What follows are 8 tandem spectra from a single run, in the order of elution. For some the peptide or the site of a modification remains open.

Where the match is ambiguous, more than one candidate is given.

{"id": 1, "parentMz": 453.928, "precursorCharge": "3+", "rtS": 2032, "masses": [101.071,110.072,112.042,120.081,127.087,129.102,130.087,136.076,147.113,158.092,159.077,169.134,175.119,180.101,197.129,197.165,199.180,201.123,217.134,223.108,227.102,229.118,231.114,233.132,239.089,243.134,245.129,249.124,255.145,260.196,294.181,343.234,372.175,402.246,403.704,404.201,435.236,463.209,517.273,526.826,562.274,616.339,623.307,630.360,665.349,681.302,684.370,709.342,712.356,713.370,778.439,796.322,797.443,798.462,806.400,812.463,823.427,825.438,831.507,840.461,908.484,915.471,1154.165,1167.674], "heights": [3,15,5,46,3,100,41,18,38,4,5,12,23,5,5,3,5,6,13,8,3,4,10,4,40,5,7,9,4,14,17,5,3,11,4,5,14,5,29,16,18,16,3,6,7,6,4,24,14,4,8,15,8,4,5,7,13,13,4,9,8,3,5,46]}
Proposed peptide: KDERPTLIM[Oxidation]LK (99%)
Modifications: oxidation on M9; Matched intensity: 36%; From protein: Transketolase (tkt, S6A4J8); Neutral mass: 1358.762 Da; Residues the ladder does not order: D2-R4, P5-L7, I8-M9
Peak identities: {"y1-H2O": 129.102, "y10-CH4SO": 1167.674, "y1-NH3": 130.087, "y1": 147.113, "y10²⁺": 616.339, "y2": 260.196, "b7-NH3": 823.427, "b7": 840.461, "a7": 812.463, "y3-CH4SO": 343.234, "y7": 831.507, "b2-NH3": 227.102}
Another precursor seems to contribute: VPFVC[Carbamidomethyl]GAR, 2+, precursor 453.24. Ions: y1 175.119, b2 197.129, y4 463.209, y5 562.274, y6 709.342, y7 806.400

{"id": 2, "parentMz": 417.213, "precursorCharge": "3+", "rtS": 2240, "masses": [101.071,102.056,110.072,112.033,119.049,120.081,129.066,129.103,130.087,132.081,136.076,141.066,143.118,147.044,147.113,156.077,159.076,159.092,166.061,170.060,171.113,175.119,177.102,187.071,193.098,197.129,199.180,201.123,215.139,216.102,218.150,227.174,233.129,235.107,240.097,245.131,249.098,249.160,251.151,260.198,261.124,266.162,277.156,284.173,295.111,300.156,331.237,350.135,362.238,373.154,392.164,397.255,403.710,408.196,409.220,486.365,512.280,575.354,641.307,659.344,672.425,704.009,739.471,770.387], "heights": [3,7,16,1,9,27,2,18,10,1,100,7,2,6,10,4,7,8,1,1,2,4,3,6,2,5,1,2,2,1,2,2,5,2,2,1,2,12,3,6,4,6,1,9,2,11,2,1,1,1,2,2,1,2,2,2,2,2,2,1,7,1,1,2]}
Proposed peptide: YLGEQFDIHK (99%)
Modifications: none; Matched intensity: 68%; From protein: Cysteine--tRNA ligase (cysS, S5ZYS9); Neutral mass: 1248.617 Da; Residues the ladder does not order: Y1-L2, G3-Q5
Peak identities: {"imm(Y)": 136.076, "imm(F)": 120.081, "y1-H2O": 129.103, "imm(H)": 110.072, "a2": 249.160, "internal LGE": 300.156, "y1": 147.113, "y1-NH3": 130.087, "y2": 284.173, "internal GE-CO": 159.076, "imm(E)": 102.056, "y2-H2O": 266.162, "internal GE": 187.071, "imm(Q)": 101.071, "internal IH": 251.151, "y3": 397.255, "y4": 512.280, "internal LG": 171.113, "internal LG-CO": 143.118, "y6-NH3": 770.387, "y5": 659.344, "b2": 277.156}

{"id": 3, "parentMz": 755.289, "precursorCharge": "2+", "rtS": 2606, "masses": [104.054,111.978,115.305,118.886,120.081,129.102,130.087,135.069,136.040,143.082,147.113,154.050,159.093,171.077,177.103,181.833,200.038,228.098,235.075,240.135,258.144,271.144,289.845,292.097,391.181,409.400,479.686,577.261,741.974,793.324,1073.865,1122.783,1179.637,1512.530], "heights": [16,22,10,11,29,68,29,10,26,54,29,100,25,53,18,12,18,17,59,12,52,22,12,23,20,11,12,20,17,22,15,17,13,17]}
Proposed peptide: SM[Oxidation]GFMM[Oxidation]SEWDEK (60%); alternatively SM[Oxidation]GFM[Oxidation]MSEWDEK (40%)
Same sequence; the site is what is uncertain.
Neutral mass: 1508.563 Da
Peak identities (top candidate): {"y1-H2O": 129.102, "b2": 235.075, "b2-CH4SO": 171.077, "y2-H2O": 258.144, "y1-NH3": 130.087, "y1": 147.113, "imm(F)": 120.081, "imm(W)": 159.093, "b3": 292.097, "y6": 793.324, "y4": 577.261, "y3": 391.181, "b3-CH4SO": 228.098, "imm(M)": 104.054}

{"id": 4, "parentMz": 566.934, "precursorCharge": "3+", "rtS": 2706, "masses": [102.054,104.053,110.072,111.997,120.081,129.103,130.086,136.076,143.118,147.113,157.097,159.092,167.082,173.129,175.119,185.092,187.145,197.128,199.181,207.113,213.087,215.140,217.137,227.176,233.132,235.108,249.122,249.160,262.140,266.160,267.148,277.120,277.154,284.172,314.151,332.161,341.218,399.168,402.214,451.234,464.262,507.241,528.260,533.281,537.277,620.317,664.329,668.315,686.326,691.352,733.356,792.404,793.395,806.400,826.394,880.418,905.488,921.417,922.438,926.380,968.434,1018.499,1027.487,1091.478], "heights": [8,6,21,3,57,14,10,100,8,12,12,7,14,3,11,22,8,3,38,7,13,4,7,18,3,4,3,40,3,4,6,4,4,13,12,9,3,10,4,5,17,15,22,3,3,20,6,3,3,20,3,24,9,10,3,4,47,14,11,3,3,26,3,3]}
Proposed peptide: LYPSFFEEGTPM[Oxidation]HK (90%)
Modifications: oxidation on M12; Matched intensity: 46%; From protein: (Fe-S)-binding protein (TPE_1245, S5ZU81); Neutral mass: 1697.780 Da; Residues the ladder does not order: L1-Y2, P3-F5, F6-E8, G9-T10, P11-M12
Peak identities: {"imm(Y)": 136.076, "imm(F)": 120.081, "a2": 249.160, "y4": 528.260, "imm(H)": 110.072, "y4-CH4SO": 464.262, "y1-H2O": 129.103, "y2": 284.172, "internal PSF-H2O": 314.151, "y1": 147.113, "y1-NH3": 130.086, "internal PSF": 332.161, "imm(E)": 102.054, "imm(M)": 104.053, "y2-NH3": 267.148, "b2": 277.154, "y2-H2O": 266.160, "y8-CH4SO": 880.418, "y9-CH4SO": 1027.487, "y9": 1091.478, "y6": 686.326, "y6-H2O": 668.315}

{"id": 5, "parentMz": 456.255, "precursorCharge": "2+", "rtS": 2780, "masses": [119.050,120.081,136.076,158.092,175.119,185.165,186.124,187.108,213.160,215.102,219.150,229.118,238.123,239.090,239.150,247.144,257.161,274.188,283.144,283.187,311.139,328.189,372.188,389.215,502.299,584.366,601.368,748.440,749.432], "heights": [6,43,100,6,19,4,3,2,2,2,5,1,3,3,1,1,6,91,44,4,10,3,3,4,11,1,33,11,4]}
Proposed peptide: YFVIDVR (99%)
Modifications: none; Matched intensity: 94%; From protein: Rhodanese-like protein (TPE_1762, S6A497); Neutral mass: 910.495 Da; Residues the ladder does not order: none
Peak identities: {"imm(Y)": 136.076, "y2": 274.188, "a2": 283.144, "imm(F)": 120.081, "y5": 601.368, "y1": 175.119, "y4": 502.299, "y6": 748.440, "b2": 311.139, "y2-NH3": 257.161, "y1-NH3": 158.092, "internal FV-CO": 219.150, "y3": 389.215, "internal VI-CO": 185.165, "y3-NH3": 372.188, "internal VID": 328.189, "internal DV": 215.102, "internal DV-CO": 187.108, "internal VI": 213.160, "internal FV": 247.144, "internal ID": 229.118}

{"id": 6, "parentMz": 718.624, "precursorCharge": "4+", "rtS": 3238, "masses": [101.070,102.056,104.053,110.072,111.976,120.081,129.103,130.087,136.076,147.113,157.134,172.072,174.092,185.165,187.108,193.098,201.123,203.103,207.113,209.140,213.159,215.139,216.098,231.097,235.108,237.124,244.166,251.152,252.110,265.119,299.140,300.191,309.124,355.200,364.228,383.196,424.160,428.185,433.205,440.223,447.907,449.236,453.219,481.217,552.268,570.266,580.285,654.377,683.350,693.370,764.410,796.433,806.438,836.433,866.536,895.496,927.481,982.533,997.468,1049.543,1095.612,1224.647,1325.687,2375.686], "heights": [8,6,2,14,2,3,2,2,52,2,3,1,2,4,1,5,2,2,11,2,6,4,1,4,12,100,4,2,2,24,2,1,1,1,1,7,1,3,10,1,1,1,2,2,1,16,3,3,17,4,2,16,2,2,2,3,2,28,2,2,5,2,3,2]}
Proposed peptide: TYYAITNQHVIGNATEISVILHNGDK (90%)
Modifications: none; Matched intensity: 85%; From protein: Trypsin domain/PDZ (TPE_2201, S5ZWC2); Neutral mass: 2870.467 Da; Residues the ladder does not order: T1-Y2, A4-A14, N23-D25
Peak identities: {"a2": 237.124, "imm(Y)": 136.076, "y9": 982.533, "b2": 265.119, "y6": 683.350, "y5": 570.266, "y7": 796.433, "imm(H)": 110.072, "internal YA": 235.108, "internal YA-CO": 207.113, "y4": 433.205, "imm(Q)": 101.070, "imm(E)": 102.056, "internal VI": 213.159, "y10": 1095.612, "internal VI-CO": 185.165, "internal TE": 231.097, "internal IT": 215.139, "b3": 428.185, "y8": 895.496, "y12": 1325.687, "y11": 1224.647, "y1-H2O": 129.103, "y1": 147.113, "y1-NH3": 130.087, "b4-H2O": 481.217, "internal HN": 252.110, "internal LH": 251.152, "internal IS": 201.123, "internal TE-CO": 203.103, "internal TN": 216.098, "internal HNGD": 424.160, "internal ISV": 300.191, "internal GN": 172.072, "internal SV": 187.108}

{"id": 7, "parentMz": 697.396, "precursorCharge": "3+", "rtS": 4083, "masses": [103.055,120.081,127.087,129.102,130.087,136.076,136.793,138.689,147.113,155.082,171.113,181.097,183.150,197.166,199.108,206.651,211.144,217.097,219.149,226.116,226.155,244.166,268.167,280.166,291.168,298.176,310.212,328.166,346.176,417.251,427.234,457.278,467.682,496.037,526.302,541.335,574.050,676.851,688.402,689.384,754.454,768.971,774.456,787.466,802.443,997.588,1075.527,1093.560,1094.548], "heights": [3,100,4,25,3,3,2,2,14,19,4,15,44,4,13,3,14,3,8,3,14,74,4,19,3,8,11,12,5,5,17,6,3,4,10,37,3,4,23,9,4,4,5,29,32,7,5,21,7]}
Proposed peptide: KLFENGLFSGPIVFPTVPK (90%)
Modifications: none; Matched intensity: 83%; From protein: 8-amino-7-ketopelargonate synthase (TPE_1885, S6A8S9); Neutral mass: 2089.166 Da; Residues the ladder does not order: K1-L7, F8-G10, P11-I12, P15-V17
Peak identities: {"imm(F)": 120.081, "y2": 244.166, "internal PI-CO": 183.150, "y5": 541.335, "b7": 802.443, "y7": 787.466, "y1-H2O": 129.102, "y6": 688.402, "b10": 1093.560, "internal PTV-H2O": 280.166, "internal GP": 155.082, "internal PT-H2O": 181.097, "internal PI": 211.144, "y1": 147.113, "y2-H2O": 226.155, "internal PT": 199.108, "internal FPT-H2O": 328.166, "internal PIV": 310.212, "internal PTV": 298.176, "y9": 997.588, "internal PIVF": 457.278, "internal FPT": 346.176, "internal GP-CO": 127.087, "internal GPI": 268.167, "internal GL": 171.113, "y1-NH3": 130.087}

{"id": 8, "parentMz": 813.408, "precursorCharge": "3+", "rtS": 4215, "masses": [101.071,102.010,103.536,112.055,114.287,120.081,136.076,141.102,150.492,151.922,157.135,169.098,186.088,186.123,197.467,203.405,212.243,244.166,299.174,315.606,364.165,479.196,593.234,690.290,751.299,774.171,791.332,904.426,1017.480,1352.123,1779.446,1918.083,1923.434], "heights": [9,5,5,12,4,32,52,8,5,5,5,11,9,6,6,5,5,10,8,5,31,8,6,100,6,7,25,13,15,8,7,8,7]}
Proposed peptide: IANAEFSLGNIQYLLTPNDC[Carbamidomethyl]GK (90%)
Modifications: carbamidomethylation on C20; Matched intensity: 71%; From protein: Aldose 1-epimerase (galM, S6A0Y7); Neutral mass: 2437.202 Da; Residues the ladder does not order: I1-N3, A4-N10, I11-L14, C20-K22
Peak identities: {"y6": 690.290, "imm(Y)": 136.076, "imm(F)": 120.081, "y3": 364.165, "y7": 791.332, "b10": 1017.480, "y8": 904.426, "internal AN": 186.088, "imm(Q)": 101.071, "b3": 299.174, "y4": 479.196, "y5": 593.234, "y2-H2O": 186.123, "a2": 157.135}

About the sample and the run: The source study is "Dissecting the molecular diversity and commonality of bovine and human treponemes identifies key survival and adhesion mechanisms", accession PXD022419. Recorded for this sample: organism: Treponema pedis; material: cell pellet. Proteins were proteolysed with trypsin. Spectra were acquired on Q Exactive.